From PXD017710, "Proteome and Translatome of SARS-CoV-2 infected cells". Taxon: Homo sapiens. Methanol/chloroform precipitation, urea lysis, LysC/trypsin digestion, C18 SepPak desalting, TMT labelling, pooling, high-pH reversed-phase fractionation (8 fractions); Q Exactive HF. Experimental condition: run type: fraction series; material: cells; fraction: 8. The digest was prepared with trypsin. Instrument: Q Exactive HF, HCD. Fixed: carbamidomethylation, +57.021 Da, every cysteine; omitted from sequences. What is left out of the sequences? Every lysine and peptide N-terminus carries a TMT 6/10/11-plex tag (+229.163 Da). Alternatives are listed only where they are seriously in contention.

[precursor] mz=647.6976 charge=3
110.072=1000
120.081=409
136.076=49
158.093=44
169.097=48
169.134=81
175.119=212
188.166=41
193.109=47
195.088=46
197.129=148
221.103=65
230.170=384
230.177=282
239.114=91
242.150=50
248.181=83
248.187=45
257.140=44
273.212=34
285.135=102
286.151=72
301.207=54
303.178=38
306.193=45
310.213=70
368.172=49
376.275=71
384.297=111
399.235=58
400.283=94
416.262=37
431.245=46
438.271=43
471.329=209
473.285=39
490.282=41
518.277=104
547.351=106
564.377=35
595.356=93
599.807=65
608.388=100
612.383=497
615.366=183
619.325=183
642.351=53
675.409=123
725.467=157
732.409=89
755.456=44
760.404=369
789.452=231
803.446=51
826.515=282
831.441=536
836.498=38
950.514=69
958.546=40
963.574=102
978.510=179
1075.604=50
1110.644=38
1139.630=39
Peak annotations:
175.119 y1
303.178 y2
416.262 y3
612.383 y5
725.467 y6
826.515 y7
963.574 y8
1110.644 y9
431.245 b3
518.277 b4
760.404 b6
831.441 b7
978.510 b8
158.093 y1-NH3
286.151 y2-NH3
399.235 y3-NH3
595.356 y5-NH3
473.285 y8-H2O^2
599.807 b10-H2O^2
490.282 a4
732.409 a6
803.446 a7
950.514 a8
169.134 PV-CO internal
197.129 PV internal
221.103 HT-H2O internal
239.114 HT internal
242.150 IQ internal
257.140 FH-CO internal
285.135 FH internal
310.213 IPV internal
438.271 PVIQ internal
110.072 imm H
120.081 imm F
230.170 cleaved tag
Proposed sequence: GGSSEIAFHTIPVIQR
Assignment confidence: almost certain, 99%
Lower-ranked matches: none in contention
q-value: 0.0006
From protein: All-trans-retinol 13,14-reductase (RETSAT, Q6NUM9)
Protein positions: 294-309
Neutral mass: 1940.071 Da
Residues whose order the peaks leave open: G1-S3, E5-I6, P12-V13